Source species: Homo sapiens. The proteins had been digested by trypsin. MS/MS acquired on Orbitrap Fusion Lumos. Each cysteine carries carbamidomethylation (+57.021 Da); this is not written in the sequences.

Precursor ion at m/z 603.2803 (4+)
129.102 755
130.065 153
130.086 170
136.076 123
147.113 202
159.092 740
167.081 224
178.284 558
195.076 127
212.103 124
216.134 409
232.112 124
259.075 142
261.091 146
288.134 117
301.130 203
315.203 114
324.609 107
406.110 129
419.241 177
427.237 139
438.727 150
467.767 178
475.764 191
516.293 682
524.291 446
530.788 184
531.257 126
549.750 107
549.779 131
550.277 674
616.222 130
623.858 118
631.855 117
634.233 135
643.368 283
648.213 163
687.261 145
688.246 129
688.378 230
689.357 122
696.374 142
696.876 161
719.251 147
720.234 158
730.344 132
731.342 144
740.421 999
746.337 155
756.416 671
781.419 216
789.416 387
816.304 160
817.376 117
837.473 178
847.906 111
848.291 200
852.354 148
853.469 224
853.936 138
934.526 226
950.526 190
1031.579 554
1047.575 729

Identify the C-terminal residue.
Lysine, i.e. K.

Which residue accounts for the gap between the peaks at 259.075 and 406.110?
It works out to 147.035, which fits methionine (M) with oxidation (residue mass 147.035).

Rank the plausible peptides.
  (pyro)-QM(ox)M(ox)ENAEWESKPPPPGWRPK (very high)

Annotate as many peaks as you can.
147.113  y1
643.368  y5
740.421  y6
837.473  y7
419.241  y7++
934.526  y8
467.767  y8++
1031.579  y9
516.293  y9++
623.858  y11++
688.378  y12++
781.419  y13++
259.075  b2
406.110  b3
720.234  b6
129.102  y1-H2O
130.086  y1-NH3
195.076  b2-CH4SO
531.257  int(WESK)
159.092  imm W

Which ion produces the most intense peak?
Peak m/z 740.421 -> y6: the last 6 residues (PGWRPK), charge 1+.

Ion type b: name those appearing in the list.
b2, b3 and b6.